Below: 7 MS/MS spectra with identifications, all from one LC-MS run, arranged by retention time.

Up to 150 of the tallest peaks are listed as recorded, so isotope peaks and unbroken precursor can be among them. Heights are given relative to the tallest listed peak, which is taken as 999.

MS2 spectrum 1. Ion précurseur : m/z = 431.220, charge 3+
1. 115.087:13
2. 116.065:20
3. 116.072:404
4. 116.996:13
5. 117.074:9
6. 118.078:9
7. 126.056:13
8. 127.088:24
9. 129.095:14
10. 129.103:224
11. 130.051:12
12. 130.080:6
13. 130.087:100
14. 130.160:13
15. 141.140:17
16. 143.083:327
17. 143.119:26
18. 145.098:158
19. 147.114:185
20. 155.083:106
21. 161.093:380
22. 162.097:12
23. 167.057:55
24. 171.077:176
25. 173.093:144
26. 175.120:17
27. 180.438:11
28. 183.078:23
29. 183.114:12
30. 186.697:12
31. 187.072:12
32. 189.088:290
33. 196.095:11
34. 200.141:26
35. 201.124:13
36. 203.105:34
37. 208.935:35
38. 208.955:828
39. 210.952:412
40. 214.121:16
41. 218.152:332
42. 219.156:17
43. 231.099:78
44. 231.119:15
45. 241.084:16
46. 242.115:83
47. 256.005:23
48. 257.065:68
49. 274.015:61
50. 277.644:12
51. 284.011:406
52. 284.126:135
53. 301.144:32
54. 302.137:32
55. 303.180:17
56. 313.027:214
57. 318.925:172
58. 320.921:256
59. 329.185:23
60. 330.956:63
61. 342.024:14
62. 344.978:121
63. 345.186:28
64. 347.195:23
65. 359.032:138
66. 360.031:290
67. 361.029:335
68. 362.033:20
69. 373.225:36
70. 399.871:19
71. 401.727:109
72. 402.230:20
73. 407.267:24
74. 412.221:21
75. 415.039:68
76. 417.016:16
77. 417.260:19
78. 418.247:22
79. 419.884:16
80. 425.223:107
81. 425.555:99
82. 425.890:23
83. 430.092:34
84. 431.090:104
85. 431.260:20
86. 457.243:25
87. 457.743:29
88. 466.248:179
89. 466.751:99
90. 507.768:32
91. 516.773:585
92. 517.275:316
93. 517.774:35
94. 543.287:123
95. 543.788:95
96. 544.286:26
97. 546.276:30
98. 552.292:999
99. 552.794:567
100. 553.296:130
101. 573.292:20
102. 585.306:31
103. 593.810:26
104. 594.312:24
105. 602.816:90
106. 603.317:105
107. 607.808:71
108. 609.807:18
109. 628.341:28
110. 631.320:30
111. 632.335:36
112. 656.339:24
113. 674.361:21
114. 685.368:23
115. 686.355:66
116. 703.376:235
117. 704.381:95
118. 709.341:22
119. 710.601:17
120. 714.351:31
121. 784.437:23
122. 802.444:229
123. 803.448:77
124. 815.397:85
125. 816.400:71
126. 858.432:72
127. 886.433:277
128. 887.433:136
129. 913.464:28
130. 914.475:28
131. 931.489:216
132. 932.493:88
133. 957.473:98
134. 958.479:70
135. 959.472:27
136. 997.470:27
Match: STATEVAREEAK
Posterior probability: 0.90
Peak annotations: y1-H2O (129.103), y1-NH3 (130.087), int(TA-CO) (145.098), y1 (147.114), int(TA-H2O) (155.083), a2 (161.093), a2 13C (162.097), b2-H2O (171.077), int(TA) (173.093), b2 (189.088), y2-H2O (200.141), y2-NH3 (201.124), int(TE-CO) (203.105), y2 (218.152), y2 13C (219.156), int(TE) (231.099), b3-H2O (242.115), int(ATE-H2O) (284.126), int(ATE) (302.137), y3-H2O (329.185), y3 (347.195), y7++ (401.727), y7++ 13C (402.230), prec-H2O+++ (425.223), prec-H2O+++ 13C (425.555), prec-H2O+++ 13C2 (425.890), y8-H2O++ (457.243), y8-H2O++ 13C (457.743), y8++ (466.248), y8++ 13C (466.751), y9-H2O++ (507.768), y9++ (516.773), y9++ 13C (517.275), y9++ 13C2 (517.774), y10-H2O++ (543.287), y10-H2O++ 13C (543.788), y10-H2O++ 13C2 (544.286), y10++ (552.292), y10++ 13C (552.794), y10++ 13C2 (553.296), y11-H2O++ (593.810), y11-H2O++ 13C (594.312), y11++ (602.816), y11++ 13C (603.317), y5 (632.335), y6-H2O (685.368), y6-NH3 (686.355), y6 (703.376), y6 13C (704.381), y7-H2O (784.437), y7 (802.444), y7 13C (803.448), y8 (931.489), y8 13C (932.493)

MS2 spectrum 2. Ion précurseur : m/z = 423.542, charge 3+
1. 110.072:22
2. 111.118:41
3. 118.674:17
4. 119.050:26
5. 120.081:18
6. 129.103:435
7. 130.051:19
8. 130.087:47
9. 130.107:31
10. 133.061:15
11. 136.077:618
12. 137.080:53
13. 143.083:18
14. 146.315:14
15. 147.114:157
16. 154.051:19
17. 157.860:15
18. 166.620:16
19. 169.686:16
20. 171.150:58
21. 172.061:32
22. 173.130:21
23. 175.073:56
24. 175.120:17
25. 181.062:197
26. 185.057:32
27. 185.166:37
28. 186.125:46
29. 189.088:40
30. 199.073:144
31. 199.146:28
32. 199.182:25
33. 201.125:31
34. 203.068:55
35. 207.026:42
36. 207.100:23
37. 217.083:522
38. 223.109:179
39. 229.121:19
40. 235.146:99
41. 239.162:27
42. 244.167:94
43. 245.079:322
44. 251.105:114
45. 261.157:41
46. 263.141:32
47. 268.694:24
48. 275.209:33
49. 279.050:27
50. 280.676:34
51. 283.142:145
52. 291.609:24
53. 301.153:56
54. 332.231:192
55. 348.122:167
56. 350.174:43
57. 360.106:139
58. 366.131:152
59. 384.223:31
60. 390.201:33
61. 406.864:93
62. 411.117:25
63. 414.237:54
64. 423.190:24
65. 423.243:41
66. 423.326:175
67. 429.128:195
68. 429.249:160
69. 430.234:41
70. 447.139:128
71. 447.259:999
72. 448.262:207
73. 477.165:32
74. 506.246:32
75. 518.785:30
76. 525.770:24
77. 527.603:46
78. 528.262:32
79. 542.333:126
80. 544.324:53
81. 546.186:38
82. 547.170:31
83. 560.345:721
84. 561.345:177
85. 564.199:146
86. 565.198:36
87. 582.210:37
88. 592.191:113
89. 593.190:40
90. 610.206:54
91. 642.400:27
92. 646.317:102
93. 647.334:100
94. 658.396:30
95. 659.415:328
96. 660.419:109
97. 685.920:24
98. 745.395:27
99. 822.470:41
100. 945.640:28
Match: DEDSYVIN[Deamidated]GKK
Posterior probability: 0.99
Peak annotations: y1-H2O (129.103), y1-NH3 (130.087), y1-H2O 13C (130.107), imm. Y (136.077), imm. Y 13C (137.080), y1 (147.114), y3++ (166.620), int(DS-CO) (175.073), int(DS-H2O) (185.057), int(GK) (186.125), int(IN[Deamidated]-CO) (201.125), int(DS) (203.068), a2 (217.083), int(SY-CO) (223.109), int(IN[Deamidated]) (229.121), int(YV-CO) (235.146), b2 (245.079), int(SY) (251.105), int(YV) (263.141), y2 (275.209), y5++ (280.676), int(N[Deamidated]GK) (301.153), y3 (332.231), int(DSY-H2O) (348.122), int(SYV) (350.174), b3 (360.106), int(DSY) (366.131), int(IN[Deamidated]GK) (414.237), b4-H2O (429.128), y4-H2O (429.249), y4-NH3 (430.234), b4 (447.139), y4 (447.259), y4 13C (448.262), y5 (560.345), y5 13C (561.345), a5 (582.210), b5-H2O (592.191), b5-H2O 13C (593.190), b5 (610.206), y6 (659.415), y6 13C (660.419), y7 (822.470)

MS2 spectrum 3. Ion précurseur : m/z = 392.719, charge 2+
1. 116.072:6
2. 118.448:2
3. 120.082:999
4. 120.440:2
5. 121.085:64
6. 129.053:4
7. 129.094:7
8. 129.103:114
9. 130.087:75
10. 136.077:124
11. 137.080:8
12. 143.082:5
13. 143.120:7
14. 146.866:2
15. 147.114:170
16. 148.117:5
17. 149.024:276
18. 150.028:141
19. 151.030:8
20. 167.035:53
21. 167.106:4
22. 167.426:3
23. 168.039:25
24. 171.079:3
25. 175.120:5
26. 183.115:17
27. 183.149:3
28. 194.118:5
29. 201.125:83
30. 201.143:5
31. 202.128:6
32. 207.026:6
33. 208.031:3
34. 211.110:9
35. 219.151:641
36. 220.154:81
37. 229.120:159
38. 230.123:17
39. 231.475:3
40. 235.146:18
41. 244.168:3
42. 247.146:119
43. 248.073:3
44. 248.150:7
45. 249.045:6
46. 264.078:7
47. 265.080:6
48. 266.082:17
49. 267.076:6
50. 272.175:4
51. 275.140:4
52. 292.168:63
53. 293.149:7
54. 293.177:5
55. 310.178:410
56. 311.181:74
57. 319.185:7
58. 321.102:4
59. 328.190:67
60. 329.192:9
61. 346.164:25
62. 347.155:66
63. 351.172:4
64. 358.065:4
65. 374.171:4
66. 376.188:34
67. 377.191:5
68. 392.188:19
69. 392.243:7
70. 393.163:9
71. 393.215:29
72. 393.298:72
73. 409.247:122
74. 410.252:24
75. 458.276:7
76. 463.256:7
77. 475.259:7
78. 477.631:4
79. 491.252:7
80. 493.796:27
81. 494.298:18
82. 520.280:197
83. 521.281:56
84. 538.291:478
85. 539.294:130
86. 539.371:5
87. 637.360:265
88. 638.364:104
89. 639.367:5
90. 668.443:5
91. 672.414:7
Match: FVEVYK
Posterior probability: 0.99
Peak annotations: imm. F (120.082), imm. F 13C (121.085), y1-H2O (129.103), y1-NH3 (130.087), imm. Y (136.077), imm. Y 13C (137.080), y1 (147.114), y1 13C (148.117), int(VE-CO) (201.125), int(VE-CO) 13C (202.128), int(VE-H2O) (211.110), a2 (219.151), a2 13C (220.154), int(VE) (229.120), int(VE) 13C (230.123), b2 (247.146), b2 13C (248.150), y2-H2O (292.168), y2-NH3 (293.149), y2 (310.178), y2 13C (311.181), y5++ (319.185), int(VEV) (328.190), int(VEV) 13C (329.192), b3 (376.188), b3 13C (377.191), y3 (409.247), y3 13C (410.252), b4 (475.259), int(VEVY) (491.252), y4-H2O (520.280), y4-H2O 13C (521.281), y4 (538.291), y4 13C (539.294), y5 (637.360), y5 13C (638.364), y5 13C2 (639.367)

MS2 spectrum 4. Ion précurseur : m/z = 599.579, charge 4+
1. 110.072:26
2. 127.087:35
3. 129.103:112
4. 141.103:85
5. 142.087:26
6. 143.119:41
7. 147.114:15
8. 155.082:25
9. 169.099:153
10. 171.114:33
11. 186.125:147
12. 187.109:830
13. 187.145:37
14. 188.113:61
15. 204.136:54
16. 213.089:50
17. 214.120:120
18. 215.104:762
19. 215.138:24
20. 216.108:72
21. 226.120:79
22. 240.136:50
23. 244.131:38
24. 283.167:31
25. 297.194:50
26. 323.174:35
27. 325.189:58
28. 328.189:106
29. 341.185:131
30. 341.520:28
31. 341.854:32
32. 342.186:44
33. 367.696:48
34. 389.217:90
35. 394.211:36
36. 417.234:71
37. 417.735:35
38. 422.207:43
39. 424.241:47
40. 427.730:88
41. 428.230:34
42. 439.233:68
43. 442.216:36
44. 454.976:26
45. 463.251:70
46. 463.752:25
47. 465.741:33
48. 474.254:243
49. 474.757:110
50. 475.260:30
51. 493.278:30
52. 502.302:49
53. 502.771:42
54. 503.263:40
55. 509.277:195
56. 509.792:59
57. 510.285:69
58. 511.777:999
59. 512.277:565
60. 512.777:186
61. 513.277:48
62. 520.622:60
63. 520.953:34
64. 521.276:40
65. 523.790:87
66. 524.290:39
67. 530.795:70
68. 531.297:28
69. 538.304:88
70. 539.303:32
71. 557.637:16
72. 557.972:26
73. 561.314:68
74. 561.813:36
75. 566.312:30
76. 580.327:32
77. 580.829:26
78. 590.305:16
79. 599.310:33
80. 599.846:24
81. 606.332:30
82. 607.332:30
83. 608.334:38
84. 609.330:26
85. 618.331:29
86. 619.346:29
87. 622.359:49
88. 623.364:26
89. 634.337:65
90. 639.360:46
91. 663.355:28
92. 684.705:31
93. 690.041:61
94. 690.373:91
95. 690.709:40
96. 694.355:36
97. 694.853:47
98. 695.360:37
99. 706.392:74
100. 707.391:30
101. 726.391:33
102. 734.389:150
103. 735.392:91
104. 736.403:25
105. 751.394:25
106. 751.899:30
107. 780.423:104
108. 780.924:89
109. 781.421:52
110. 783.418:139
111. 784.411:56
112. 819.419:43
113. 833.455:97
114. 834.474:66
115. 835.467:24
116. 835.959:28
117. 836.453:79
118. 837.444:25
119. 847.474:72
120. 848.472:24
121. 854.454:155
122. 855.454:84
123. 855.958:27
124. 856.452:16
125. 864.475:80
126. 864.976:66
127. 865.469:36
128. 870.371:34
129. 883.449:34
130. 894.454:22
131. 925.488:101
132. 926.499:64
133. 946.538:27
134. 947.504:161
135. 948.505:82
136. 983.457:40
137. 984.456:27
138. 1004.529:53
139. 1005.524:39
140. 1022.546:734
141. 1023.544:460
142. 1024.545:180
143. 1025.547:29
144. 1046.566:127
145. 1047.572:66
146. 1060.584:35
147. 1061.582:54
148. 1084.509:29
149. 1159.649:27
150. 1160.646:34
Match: DVLPDKPAPGAVNVPAAGSHLGQGK
Posterior probability: 0.99
Peak annotations: imm. H (110.072), int(PG-CO) (127.087), y1-H2O (129.103), int(PA-CO) (141.103), int(AV-CO) (143.119), y1 (147.114), int(PG) (155.082), int(PA) (169.099), int(AV) (171.114), y2-H2O (186.125), a2 (187.109), a2 13C (188.113), y2 (204.136), int(PD) (213.089), int(VN) (214.120), b2 (215.104), b2 13C (216.108), int(APG) (226.120), int(PAA) (240.136), int(DK) (244.131), int(KPA) (297.194), int(PAPG) (323.174), int(PGAV) (325.189), b3 (328.189), int(PDK) (341.185), int(PDK) 13C (342.186), y4 (389.217), int(PAPGA) (394.211), y9++ (427.730), y9++ 13C (428.230), int(PGAVN) (439.233), y10++ (463.251), y10++ 13C (463.752), int(PAPGAV) (493.278), y5 (502.302), y11-H2O++ (502.771), y11-NH3++ (503.263), int(PDKPA) (509.277), y11++ (511.777), y11++ 13C (512.277), y11++ 13C2 (512.777), y11++ 13C3 (513.277), y17+++ (520.622), y17+++ 13C (520.953), int(PGAVNV) (538.304), int(PGAVNV) 13C (539.303), y12++ (561.314), y12++ 13C (561.813), int(PDKPAP) (606.332), y13-H2O++ (609.330), y13++ (618.331), y20+++ (619.346), y6 (639.360), y22+++ (690.041), y22+++ 13C (690.373), y22+++ 13C2 (690.709), y7 (726.391), y17++ (780.423), y17++ 13C (780.924), y17++ 13C2 (781.421), y8 (783.418), b8-NH3 (819.419), b18++ (835.467), b8 (836.453), y9 (854.454), y9 13C (855.454), y9 13C2 (856.452), y19++ (864.475), y19++ 13C (864.976), y10 (925.488), y10 13C (926.499), b20++ (947.504), y11-H2O (1004.529), y11-H2O 13C (1005.524), y11 (1022.546), y11 13C (1023.544), y11 13C2 (1024.545), y11 13C3 (1025.547), b11 (1061.582), b12 (1160.646)

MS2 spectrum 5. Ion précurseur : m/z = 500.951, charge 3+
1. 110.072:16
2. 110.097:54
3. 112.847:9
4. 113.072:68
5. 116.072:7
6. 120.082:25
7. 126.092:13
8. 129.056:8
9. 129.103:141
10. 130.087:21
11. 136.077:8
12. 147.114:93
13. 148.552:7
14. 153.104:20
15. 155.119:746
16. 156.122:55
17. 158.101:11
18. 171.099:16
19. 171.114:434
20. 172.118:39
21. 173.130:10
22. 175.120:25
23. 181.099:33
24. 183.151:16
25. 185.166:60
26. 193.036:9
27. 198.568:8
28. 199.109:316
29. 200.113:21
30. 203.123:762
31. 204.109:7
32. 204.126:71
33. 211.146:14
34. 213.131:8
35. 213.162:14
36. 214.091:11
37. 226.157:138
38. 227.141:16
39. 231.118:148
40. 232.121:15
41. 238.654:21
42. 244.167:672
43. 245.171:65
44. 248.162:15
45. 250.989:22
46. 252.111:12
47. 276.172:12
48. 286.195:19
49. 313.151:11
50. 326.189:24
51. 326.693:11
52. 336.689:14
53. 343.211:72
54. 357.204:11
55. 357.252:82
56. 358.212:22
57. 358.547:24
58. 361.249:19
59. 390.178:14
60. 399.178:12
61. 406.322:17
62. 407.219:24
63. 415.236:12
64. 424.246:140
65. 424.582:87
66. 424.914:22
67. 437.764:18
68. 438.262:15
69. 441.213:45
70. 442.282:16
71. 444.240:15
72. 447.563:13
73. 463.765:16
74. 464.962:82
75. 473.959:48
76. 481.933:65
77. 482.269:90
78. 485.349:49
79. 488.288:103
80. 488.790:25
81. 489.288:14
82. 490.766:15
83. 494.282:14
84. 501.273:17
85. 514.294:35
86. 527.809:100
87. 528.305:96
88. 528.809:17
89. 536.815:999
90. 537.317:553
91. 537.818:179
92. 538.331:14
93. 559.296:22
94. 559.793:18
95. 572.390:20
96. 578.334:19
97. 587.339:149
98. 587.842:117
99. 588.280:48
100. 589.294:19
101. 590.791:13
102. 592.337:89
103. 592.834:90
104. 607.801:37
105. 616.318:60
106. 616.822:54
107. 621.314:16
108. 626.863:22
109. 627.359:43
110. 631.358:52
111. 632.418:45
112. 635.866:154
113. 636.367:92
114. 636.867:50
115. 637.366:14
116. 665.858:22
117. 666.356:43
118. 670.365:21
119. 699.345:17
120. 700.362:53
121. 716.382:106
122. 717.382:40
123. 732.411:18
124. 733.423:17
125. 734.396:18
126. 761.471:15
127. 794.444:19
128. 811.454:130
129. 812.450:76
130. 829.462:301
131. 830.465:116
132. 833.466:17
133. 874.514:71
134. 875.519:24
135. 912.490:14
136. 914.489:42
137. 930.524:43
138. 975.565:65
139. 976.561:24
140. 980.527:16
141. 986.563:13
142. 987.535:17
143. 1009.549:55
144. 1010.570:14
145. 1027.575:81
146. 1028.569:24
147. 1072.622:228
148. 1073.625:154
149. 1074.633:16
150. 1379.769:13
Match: VMPTPTNQFKIPK
Posterior probability: 0.99
Peak annotations: imm. F (120.082), y1-H2O (129.103), y1-NH3 (130.087), y1 (147.114), int(PT-CO) (171.114), int(PT-CO) 13C (172.118), int(PT-H2O) (181.099), int(IP-CO) (183.151), int(PT) (199.109), int(PT) 13C (200.113), a2 (203.123), a2 13C (204.126), int(IP) (211.146), y2-H2O (226.157), y2-NH3 (227.141), b2 (231.118), b2 13C (232.121), y2 (244.167), y2 13C (245.171), int(FK) (276.172), int(PTN) (313.151), y3 (357.252), int(NQF) (390.178), y11+++ (424.246), y11+++ 13C (424.582), y11+++ 13C2 (424.914), y7++ (437.764), y7++ 13C (438.262), int(PTNQ) (441.213), y4 (485.349), y8++ (488.288), y8++ 13C (488.790), y8++ 13C2 (489.288), y9-H2O++ (527.809), y9++ (536.815), y9++ 13C (537.317), y9++ 13C2 (537.818), y10-H2O++ (578.334), y10++ (587.339), y10++ 13C (587.842), int(PTNQF) (588.280), y11-H2O++ (626.863), y5 (632.418), y11++ (635.866), y11++ 13C (636.367), y11++ 13C2 (636.867), y11++ 13C3 (637.366), int(PTNQFK) (716.382), int(PTNQFK) 13C (717.382), y7 (874.514), y7 13C (875.519), y8 (975.565), y8 13C (976.561), y9 (1072.622), y9 13C (1073.625), y9 13C2 (1074.633)

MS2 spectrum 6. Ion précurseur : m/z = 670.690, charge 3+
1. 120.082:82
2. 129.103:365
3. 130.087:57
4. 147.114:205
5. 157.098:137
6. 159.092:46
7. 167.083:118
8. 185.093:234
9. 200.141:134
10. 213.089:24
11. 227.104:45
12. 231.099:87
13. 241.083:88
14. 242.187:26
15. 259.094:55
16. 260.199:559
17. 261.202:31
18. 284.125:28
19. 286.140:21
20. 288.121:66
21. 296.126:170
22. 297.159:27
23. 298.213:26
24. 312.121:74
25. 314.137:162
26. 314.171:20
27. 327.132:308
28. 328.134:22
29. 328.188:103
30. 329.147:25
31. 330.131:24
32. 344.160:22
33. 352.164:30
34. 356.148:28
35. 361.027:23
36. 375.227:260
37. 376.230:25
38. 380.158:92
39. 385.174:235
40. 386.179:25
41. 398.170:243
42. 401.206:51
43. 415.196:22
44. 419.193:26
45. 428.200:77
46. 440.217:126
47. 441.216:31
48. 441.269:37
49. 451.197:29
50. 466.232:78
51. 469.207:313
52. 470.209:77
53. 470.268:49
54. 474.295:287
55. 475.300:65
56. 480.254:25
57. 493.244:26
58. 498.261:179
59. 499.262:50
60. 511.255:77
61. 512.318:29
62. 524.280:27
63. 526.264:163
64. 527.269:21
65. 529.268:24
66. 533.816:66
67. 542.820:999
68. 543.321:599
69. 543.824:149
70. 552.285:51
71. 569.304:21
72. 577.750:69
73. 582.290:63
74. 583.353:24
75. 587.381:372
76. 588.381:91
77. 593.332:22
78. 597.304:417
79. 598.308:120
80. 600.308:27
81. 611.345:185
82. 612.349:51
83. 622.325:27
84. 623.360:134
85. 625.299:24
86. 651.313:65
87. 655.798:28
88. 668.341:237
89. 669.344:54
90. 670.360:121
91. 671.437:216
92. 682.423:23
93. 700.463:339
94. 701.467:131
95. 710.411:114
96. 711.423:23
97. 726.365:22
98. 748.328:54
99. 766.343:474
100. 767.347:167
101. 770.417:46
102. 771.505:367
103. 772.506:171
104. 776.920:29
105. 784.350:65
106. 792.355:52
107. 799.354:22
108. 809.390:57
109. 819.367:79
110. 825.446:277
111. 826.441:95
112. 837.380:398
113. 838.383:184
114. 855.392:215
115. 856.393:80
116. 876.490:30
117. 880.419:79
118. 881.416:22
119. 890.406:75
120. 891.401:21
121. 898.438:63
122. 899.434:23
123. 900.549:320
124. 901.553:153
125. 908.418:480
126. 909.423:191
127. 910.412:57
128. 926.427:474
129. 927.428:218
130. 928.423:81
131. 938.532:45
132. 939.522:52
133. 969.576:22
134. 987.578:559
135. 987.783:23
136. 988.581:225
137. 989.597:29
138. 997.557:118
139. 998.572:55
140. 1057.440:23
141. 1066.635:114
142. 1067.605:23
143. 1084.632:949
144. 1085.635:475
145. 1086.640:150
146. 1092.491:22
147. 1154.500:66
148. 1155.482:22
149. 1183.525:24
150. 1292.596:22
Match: EEAKPGGDAAPSEALLVDIK
Posterior probability: 0.99
Peak annotations: y1-H2O (129.103), y1-NH3 (130.087), y1 (147.114), int(PS-CO) (157.098), int(PS-H2O) (167.083), int(PS) (185.093), int(AK) (200.141), a2 (231.099), b2-H2O (241.083), y2-H2O (242.187), b2 (259.094), y2 (260.199), y2 13C (261.202), int(SEA) (288.121), int(PSE-H2O) (296.126), int(ALL) (298.213), b3-H2O (312.121), int(PSE) (314.137), int(EAL) (314.171), int(PGGD) (327.132), int(PGGD) 13C (328.134), int(LVD) (328.188), b3 (330.131), y3 (375.227), y3 13C (376.230), int(APSE) (385.174), int(APSE) 13C (386.179), int(PGGDA) (398.170), int(SEAL) (401.206), b9-H2O++ (419.193), b9++ (428.200), b4-H2O (440.217), b4-H2O 13C (441.216), int(PGGDAA) (469.207), int(PGGDAA) 13C (470.209), y4 (474.295), y4 13C (475.300), int(PSEAL) (498.261), int(PSEAL) 13C (499.262), y10-H2O++ (533.816), y10++ (542.820), y10++ 13C (543.321), y10++ 13C2 (543.824), y5 (587.381), y5 13C (588.381), int(PSEALL) (611.345), int(PSEALL) 13C (612.349), b7-H2O (651.313), b14++ (655.798), y6 (700.463), y6 13C (701.467), b8-H2O (766.343), b8-H2O 13C (767.347), y7 (771.505), y7 13C (772.506), y16++ (776.920), b8 (784.350), b9-H2O (837.380), b9-H2O 13C (838.383), b9 (855.392), b9 13C (856.393), y18++ (876.490), a10 (898.438), a10 13C (899.434), y8 (900.549), y8 13C (901.553), b10-H2O (908.418), b10-H2O 13C (909.423), b10 (926.427), b10 13C (927.428), y9-H2O (969.576), y9 (987.578), y9 13C (988.581), y10-NH3 (1067.605), y10 (1084.632), y10 13C (1085.635), y10 13C2 (1086.640), b14-H2O (1292.596)

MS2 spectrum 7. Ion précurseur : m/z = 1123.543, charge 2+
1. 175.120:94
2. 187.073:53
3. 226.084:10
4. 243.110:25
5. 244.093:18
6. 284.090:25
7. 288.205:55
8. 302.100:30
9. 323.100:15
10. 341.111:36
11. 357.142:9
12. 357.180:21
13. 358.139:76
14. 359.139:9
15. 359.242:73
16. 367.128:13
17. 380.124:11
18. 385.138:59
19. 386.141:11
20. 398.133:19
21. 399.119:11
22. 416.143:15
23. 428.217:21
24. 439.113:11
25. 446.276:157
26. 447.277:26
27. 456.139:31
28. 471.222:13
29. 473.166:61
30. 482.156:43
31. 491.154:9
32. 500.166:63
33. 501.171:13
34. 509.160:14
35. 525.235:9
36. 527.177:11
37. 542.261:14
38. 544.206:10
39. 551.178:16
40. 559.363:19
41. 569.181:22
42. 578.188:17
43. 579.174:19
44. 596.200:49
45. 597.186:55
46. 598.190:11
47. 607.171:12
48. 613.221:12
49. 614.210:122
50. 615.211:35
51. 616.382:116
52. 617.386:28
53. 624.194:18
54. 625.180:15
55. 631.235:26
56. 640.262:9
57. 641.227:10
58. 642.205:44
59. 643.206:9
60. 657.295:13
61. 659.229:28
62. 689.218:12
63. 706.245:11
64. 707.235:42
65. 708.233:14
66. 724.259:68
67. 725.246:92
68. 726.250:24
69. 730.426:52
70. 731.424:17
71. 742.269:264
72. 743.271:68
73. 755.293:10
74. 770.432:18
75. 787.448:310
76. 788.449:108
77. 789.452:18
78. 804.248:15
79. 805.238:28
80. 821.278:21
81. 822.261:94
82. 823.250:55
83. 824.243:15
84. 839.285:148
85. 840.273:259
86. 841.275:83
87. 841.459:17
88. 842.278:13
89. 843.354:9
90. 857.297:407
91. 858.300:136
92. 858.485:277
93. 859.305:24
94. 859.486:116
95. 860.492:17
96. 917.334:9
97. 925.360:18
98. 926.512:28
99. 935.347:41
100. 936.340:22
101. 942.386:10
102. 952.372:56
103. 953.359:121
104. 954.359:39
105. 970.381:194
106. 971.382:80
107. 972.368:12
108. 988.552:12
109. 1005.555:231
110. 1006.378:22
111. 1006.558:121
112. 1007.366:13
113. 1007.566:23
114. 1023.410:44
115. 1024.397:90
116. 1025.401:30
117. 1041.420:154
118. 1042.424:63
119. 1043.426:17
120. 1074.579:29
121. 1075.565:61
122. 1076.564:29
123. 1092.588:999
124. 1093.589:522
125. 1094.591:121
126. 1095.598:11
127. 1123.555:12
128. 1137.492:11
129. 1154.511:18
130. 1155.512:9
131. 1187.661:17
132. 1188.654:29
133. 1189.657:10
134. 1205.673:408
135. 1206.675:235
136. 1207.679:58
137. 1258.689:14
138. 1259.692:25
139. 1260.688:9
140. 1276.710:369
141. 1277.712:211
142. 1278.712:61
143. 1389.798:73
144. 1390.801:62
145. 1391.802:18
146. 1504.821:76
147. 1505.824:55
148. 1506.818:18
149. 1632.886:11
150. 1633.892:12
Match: [Gln->pyro-Glu]-QSGEDNQDLAISFAGNGLSALR
Posterior probability: 0.99
Peak annotations: y1 (175.120), int(GE) (187.073), int(NQ) (243.110), int(QD) (244.093), int(GED-H2O) (284.090), y2 (288.205), int(GED) (302.100), a4 (357.142), int(QDL) (357.180), int(DNQ) (358.139), int(DNQ) 13C (359.139), y3 (359.242), b4-H2O (367.128), b4 (385.138), b4 13C (386.141), int(GEDN) (416.143), int(QDLA) (428.217), y4 (446.276), y4 13C (447.277), int(NQDL) (471.222), int(DNQD) (473.166), b5-H2O (482.156), b5 (500.166), b5 13C (501.171), y5 (559.363), b6-H2O (596.200), b6-NH3 (597.186), b6-NH3 13C (598.190), b6 (614.210), b6 13C (615.211), y6 (616.382), y6 13C (617.386), b7-H2O (724.259), b7-NH3 (725.246), b7-NH3 13C (726.250), y7 (730.426), y7 13C (731.424), b7 (742.269), b7 13C (743.271), y8 (787.448), y8 13C (788.449), y8 13C2 (789.452), b8-H2O (839.285), b8-NH3 (840.273), b8-NH3 13C (841.275), y9-NH3 (841.459), b8-NH3 13C2 (842.278), b8 (857.297), b8 13C (858.300), y9 (858.485), b8 13C2 (859.305), y9 13C (859.486), y9 13C2 (860.492), a9 (942.386), b9-H2O (952.372), b9-NH3 (953.359), b9-NH3 13C (954.359), b9 (970.381), b9 13C (971.382), y10 (1005.555), y10 13C (1006.558), y10 13C2 (1007.566), b10-H2O (1023.410), b10-NH3 (1024.397), b10-NH3 13C (1025.401), b10 (1041.420), b10 13C (1042.424), b10 13C2 (1043.426), y11-H2O (1074.579), y11-NH3 (1075.565), y11-NH3 13C (1076.564), y11 (1092.588), y11 13C (1093.589), y11 13C2 (1094.591), y11 13C3 (1095.598), b11 (1154.511), b11 13C (1155.512), y12-H2O (1187.661), y12-NH3 (1188.654), y12-NH3 13C (1189.657), y12 (1205.673), y12 13C (1206.675), y12 13C2 (1207.679), y13-H2O (1258.689), y13-NH3 (1259.692), y13-NH3 13C (1260.688), y13 (1276.710), y13 13C (1277.712), y13 13C2 (1278.712), y14 (1389.798), y14 13C (1390.801), y14 13C2 (1391.802), y15 (1504.821), y15 13C (1505.824), y15 13C2 (1506.818), y16 (1632.886), y16 13C (1633.892)

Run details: Species of origin: Homo sapiens. The proteins were cleaved with trypsin. The method of fragmentation was HCD.